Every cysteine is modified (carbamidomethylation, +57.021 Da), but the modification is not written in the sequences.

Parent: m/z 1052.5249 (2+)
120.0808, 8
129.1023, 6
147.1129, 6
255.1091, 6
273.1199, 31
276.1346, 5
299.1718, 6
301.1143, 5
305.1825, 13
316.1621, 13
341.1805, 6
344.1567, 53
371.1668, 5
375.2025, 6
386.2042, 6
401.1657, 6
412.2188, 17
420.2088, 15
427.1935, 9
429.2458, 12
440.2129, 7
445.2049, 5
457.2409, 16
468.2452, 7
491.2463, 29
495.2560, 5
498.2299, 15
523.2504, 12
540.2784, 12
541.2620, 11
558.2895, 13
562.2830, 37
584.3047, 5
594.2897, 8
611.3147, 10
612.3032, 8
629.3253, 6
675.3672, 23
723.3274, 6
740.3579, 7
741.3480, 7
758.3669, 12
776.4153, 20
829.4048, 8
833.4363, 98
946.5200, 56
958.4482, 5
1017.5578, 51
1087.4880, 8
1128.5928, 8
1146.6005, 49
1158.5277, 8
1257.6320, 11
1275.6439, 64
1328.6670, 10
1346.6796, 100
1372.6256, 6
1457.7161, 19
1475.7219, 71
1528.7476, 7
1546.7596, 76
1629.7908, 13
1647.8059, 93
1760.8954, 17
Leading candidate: ASNALTAEAEEALGTLAADSAK
Estimated confidence: confident
PTMs: none; Monoisotopic mass: 2103.0332 Da; Error: +1.0 ppm; Bond coverage: 18 of 21; Measured neutral mass: 2103.035 Da; Residues whose order the peaks leave open: A1-N3, S20-A21
Assigned peaks:
y1-H2O	129.1023
y1	147.1129
b3-H2O	255.1091
b3	273.1199
int. NAL	299.1718
y3	305.1825
a4	316.1621
b4	344.1567
int. SNAL	386.2042
int. AEAE	401.1657
y4	420.2088
a5	429.2458
b5-NH3	440.2129
b5	457.2409
y5	491.2463
b6-H2O	540.2784
b6-NH3	541.2620
b6	558.2895
y6	562.2830
b7-H2O	611.3147
b7-NH3	612.3032
b7	629.3253
y7	675.3672
b8-H2O	740.3579
b8-NH3	741.3480
b8	758.3669
y8	776.4153
b9	829.4048
y9	833.4363
y10	946.5200
b10	958.4482
y11	1017.5578
b11	1087.4880
y12-H2O	1128.5928
y12	1146.6005
b12	1158.5277
y13-H2O	1257.6320
y13	1275.6439
y14-H2O	1328.6670
y14	1346.6796
y15-H2O	1457.7161
y15	1475.7219
y16-H2O	1528.7476
y16	1546.7596
y17-H2O	1629.7908
y17	1647.8059
y18	1760.8954

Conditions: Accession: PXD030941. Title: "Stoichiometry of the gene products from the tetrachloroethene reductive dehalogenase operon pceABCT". Proteins were cut into peptides with trypsin. Acquisition instrument: Orbitrap Exploris 480.